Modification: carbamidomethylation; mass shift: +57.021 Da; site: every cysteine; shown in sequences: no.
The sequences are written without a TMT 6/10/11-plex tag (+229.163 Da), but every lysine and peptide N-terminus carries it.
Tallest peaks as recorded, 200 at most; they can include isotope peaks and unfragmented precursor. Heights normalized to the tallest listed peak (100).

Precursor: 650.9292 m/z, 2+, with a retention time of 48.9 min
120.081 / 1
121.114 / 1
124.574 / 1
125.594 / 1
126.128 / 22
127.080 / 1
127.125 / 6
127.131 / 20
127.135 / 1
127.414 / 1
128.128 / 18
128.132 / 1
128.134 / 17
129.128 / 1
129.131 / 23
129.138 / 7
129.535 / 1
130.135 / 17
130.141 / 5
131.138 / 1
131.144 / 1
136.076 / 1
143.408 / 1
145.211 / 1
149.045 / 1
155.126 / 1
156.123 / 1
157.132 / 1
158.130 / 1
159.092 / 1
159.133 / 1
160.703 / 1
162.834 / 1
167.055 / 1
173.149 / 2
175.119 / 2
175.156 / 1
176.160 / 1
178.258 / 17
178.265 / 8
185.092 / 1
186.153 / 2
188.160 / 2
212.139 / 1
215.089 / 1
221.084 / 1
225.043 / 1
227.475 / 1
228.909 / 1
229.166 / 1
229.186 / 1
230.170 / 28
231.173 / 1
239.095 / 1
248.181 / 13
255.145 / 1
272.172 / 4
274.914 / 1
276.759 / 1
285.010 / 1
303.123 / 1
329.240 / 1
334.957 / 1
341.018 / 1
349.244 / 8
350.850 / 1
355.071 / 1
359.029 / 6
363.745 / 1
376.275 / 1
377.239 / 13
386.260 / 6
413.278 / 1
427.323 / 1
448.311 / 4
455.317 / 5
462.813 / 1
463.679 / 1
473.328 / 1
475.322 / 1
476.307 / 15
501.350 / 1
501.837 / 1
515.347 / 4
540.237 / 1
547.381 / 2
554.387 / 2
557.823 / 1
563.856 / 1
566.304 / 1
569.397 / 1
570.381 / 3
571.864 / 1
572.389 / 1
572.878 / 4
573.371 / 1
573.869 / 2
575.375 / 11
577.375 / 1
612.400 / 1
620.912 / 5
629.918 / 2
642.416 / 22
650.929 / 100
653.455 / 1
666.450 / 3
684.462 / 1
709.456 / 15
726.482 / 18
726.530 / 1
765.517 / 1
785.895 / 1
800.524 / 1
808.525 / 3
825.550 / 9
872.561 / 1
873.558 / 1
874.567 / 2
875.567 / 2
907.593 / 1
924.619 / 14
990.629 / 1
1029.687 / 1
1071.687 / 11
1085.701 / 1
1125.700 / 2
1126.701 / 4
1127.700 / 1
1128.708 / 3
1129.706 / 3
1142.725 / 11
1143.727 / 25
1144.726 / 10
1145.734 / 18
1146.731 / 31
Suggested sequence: FVVPKPR (confidence 90%)
Modified residues: only the fixed ones; Chemical formula: C57[13C]8H107N13[15N]2O12; Precursor mass error: +0.4 ppm; Share of listed intensity explained: 62%; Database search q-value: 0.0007; Measured neutral mass: 1299.844 Da
Peaks accounted for: 120.081 = imm F, 126.128 = tag reporter, 127.125 = tag reporter, 127.131 = tag reporter, 127.135 = tag reporter, 128.128 = tag reporter, 128.132 = tag reporter, 128.134 = tag reporter, 129.128 = tag reporter, 129.131 = tag reporter, 129.138 = tag reporter, 130.135 = tag reporter, 130.141 = tag reporter, 131.138 = tag reporter, 131.144 = tag reporter, 175.119 = y1, 230.170 = intact tag, 231.173 = intact tag M+1, 255.145 = y2-NH3, 272.172 = y2, 349.244 = a1, 363.745 = y4++, 377.239 = b1, 413.278 = y5++, 448.311 = a2, 462.813 = y6++, 476.307 = b2, 515.347 = b5++, 547.381 = a3, 554.387 = internal VPK, 575.375 = b3, 612.400 = y3-NH3, 642.416 = p-NH3++, 650.929 = p++, 653.455 = internal VVPK, 709.456 = y4-NH3, 726.482 = y4, 808.525 = y5-NH3, 825.550 = y5, 907.593 = y6-NH3, 924.619 = y6, 1029.687 = b5

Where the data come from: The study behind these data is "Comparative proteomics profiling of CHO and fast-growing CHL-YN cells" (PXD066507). Biological source: Cricetulus griseus. Digestion was done with trypsin. Mass spectrometer: Orbitrap Fusion Lumos. Fragmentation method: HCD.